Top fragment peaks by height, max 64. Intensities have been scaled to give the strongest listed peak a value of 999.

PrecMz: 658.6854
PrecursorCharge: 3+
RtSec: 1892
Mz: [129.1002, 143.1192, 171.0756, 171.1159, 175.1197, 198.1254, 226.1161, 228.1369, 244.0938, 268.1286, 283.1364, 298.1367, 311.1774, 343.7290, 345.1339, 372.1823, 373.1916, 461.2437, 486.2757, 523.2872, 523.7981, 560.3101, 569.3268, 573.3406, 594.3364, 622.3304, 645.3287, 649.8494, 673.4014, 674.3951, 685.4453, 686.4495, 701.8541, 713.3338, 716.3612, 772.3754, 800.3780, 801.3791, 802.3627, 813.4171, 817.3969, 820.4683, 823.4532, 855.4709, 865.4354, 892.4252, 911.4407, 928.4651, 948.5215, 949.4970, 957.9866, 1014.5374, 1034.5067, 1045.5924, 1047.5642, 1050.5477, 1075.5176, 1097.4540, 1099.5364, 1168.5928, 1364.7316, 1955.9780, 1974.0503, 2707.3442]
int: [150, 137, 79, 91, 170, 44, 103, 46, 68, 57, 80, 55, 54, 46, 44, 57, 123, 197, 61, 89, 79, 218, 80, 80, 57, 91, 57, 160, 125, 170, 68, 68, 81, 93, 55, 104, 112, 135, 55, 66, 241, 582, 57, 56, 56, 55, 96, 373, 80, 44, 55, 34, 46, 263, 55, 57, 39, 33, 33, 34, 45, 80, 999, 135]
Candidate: RPGELC(cam)SKPQFIVGGATR at M+1
Est. probability: 0.90
Modified residues: carbamidomethylation on C6; Formula: C85H141N27O25S; Calculated monoisotopic mass: 1972.0313 Da; Share of listed intensity explained: 38%; Backbone bonds with an ion: 10 of 17; Order not fixed by the main ion series: R1-G3, E4-C6, G14-T17
Marked peaks:
  175.1197 y1
  311.1774 b3
  461.2437 y5
  523.2872 y10++
  560.3101 y6
  673.4014 y7
  701.8541 y13-H2O++
  713.3338 b6
  772.3754 a7
  800.3780 b7
  801.3791 b7 13C
  820.4683 y8
  911.4407 b8-NH3
  928.4651 b8
  948.5215 y9
  1045.5924 y10

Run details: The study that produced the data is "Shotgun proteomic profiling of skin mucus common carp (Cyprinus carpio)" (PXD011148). Source organism: Cyprinus carpio. Sample details: material: skin mucus; treatment: non-exposed control; group: non-exposed control. Protease used: trypsin. The mass spectrometer used for acquisition was TripleTOF 5600.